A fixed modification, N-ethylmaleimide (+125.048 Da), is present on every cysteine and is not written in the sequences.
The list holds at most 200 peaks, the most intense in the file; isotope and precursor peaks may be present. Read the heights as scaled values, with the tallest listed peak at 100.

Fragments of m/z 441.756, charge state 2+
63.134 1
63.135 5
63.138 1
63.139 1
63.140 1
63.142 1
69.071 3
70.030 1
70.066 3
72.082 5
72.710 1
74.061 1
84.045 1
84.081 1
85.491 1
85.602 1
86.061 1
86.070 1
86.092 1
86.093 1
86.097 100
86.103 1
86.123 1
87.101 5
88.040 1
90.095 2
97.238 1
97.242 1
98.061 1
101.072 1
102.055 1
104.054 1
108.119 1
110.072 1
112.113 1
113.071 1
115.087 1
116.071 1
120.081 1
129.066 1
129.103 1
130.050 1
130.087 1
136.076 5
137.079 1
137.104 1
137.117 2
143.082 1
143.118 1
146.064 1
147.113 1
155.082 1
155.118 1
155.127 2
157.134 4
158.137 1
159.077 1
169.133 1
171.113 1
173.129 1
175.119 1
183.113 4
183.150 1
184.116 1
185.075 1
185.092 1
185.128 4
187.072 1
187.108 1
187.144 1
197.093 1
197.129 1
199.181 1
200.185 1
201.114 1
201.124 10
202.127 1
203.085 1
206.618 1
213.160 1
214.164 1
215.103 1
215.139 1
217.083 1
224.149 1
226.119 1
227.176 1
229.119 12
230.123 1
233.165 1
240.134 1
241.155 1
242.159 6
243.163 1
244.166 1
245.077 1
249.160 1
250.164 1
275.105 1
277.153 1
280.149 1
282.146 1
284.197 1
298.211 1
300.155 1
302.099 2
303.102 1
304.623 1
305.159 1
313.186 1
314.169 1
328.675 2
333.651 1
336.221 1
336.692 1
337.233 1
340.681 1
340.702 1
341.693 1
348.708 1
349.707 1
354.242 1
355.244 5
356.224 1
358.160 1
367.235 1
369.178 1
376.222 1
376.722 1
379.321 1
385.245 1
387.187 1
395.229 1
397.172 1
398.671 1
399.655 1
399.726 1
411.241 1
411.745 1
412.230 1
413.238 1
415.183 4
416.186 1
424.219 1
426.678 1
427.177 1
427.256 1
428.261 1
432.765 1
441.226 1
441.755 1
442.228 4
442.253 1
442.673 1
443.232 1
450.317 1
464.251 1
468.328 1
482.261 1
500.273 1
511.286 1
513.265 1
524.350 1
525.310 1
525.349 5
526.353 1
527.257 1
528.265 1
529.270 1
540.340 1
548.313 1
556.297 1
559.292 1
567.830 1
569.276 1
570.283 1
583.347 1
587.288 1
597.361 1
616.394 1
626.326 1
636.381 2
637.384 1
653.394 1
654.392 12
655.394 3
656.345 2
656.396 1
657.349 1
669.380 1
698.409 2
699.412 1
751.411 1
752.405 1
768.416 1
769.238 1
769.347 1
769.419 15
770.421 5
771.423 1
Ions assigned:
155.127 y(1) +K(+8)
242.159 y(2) +S
355.244 y(3) +L
468.328 y(4) +L
525.349 y(5) +G
654.392 y(6) +E
769.419 y(7) +D
229.119 b(2) +ID
358.160 b(3) +E
415.183 b(4) +G
137.117 y(1)-H2O
224.149 y(2)-H2O
337.233 y(3)-H2O
450.317 y(4)-H2O
636.381 y(6)-H2O
751.411 y(7)-H2O
397.172 b(4)-H2O
201.124 a(2)
387.187 a(4)
441.755 prec²⁺
143.118 int(GL-CO)
159.077 int(EG-CO)
171.113 int(GL)
187.072 int(EG)
199.181 int(LL-CO)
217.083 int(DE-CO)
227.176 int(LL)
245.077 int(DE)
282.146 int(EGL-H2O)
284.197 int(GLL)
300.155 int(EGL)
302.099 int(DEG)
413.238 int(EGLL)
84.045 imm E-H2O
86.097 imm L/I
88.040 imm D
102.055 imm E
87.101 imm L/I M+1
200.185 int(LL-CO) M+1
202.127 a(2) M+1
230.123 b(2) M+1
243.163 y(2) M+1
303.102 int(DEG) M+1
416.186 b(4) M+1
442.253 prec²⁺ M+1
526.353 y(5) M+1
637.384 y(6)-H2O M+1
655.394 y(6) M+1
656.396 y(6) M+2
770.421 y(7) M+1
771.423 y(7) M+2
Possible identities:
1. IDEGLLSK(+8): 0.99
Modifications: a heavy SILAC label on K8; Elemental formula: C32[13C]6H67N7[15N]2O14; Monoisotopic mass: 881.4949 Da; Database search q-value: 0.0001; Source protein: Dolichyl-diphosphooligosaccharide--protein glycosyltransferase subunit 2 (OstDelta, Q7K110); Position in protein: 105-112; Protein's organism: Drosophila melanogaster; Residues whose order the peaks leave open: none

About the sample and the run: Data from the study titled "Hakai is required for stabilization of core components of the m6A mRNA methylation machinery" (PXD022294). The sample was obtained from Drosophila melanogaster. Protease used: trypsin. Recorded with HCD fragmentation (instrument: Q Exactive Plus).